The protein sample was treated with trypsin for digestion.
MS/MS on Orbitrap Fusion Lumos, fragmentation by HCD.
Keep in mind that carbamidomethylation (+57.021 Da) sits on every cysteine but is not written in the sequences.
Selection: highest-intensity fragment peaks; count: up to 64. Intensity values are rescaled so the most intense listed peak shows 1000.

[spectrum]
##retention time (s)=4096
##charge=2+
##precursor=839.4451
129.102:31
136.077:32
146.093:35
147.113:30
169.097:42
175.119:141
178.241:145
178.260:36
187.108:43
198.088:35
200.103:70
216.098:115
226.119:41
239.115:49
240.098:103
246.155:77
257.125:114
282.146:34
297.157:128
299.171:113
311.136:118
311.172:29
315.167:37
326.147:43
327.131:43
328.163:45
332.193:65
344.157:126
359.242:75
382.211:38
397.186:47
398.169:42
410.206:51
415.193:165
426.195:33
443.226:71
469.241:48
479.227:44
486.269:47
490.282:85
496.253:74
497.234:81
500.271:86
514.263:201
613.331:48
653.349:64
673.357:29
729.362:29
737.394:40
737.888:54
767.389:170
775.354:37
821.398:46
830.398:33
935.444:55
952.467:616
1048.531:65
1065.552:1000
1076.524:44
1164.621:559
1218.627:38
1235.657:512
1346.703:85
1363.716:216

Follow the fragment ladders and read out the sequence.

A precursor at m/z 839.4451 with charge 2+ means a neutral mass of 1676.876 Da.

Series: y; read from: C-terminus; start: water plus a proton (19.018):
y1 175.119: +156.101 = R
y2 246.155: +71.036 = A
y3 359.242: +113.087 = L/I
y4 490.282: +131.040 = M
y5 653.349: +163.067 = Y
y6 767.389: +114.040 = N
y8 952.467: +185.078 = tentatively A + N, or G + Q, order unknown
y9 1065.552: +113.085 = L/I
y10 1164.621: +99.069 = V
y11 1235.657: +71.036 = A
y12 1363.716: +128.059 = Q
Gap between the last y ion and the whole peptide (MH+): 314.17 = tentatively K + W, order unknown

b series, reading in from the N-terminus, initial value a proton (1.007):
b2 187.108: +186.101 = tentatively S + V, order unknown
b3 315.167: +128.059 = Q
b4 443.226: +128.059 = Q
b5 514.263: +71.037 = A
b6 613.331: +99.068 = V

Sequence with mass gaps: {186.101}QQAVL{185.078}NYMLAR. Read L as L or I.

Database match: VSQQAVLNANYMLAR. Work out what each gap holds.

- VS: calculated 186.100, observed 186.101
- NA: calculated 185.080, observed 185.078
The peptide's calculated mass is 1676.867 Da.

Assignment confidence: very strong
Ions assigned: 175.119 -> y1; 246.155 -> y2; 359.242 -> y3; 490.282 -> y4; 653.349 -> y5; 767.389 -> y6; 952.467 -> y8; 1065.552 -> y9; 1164.621 -> y10; 1235.657 -> y11; 1363.716 -> y12; 187.108 -> b2; 315.167 -> b3; 443.226 -> b4; 514.263 -> b5; 613.331 -> b6; 821.398 -> y7-NH3; 935.444 -> y8-NH3; 1048.531 -> y9-NH3; 1218.627 -> y11-NH3; 169.097 -> b2-H2O; 297.157 -> b3-H2O; 426.195 -> b4-NH3; 496.253 -> b5-H2O; 497.234 -> b5-NH3; 486.269 -> a5; 198.088 -> internal SQ-H2O; 200.103 -> internal QA; 216.098 -> internal SQ; 257.125 -> internal QQ; 299.171 -> internal QAV; 326.147 -> internal SQQ-H2O; 328.163 -> internal QQA; 344.157 -> internal SQQ; 415.193 -> internal SQQA; 136.077 -> imm Y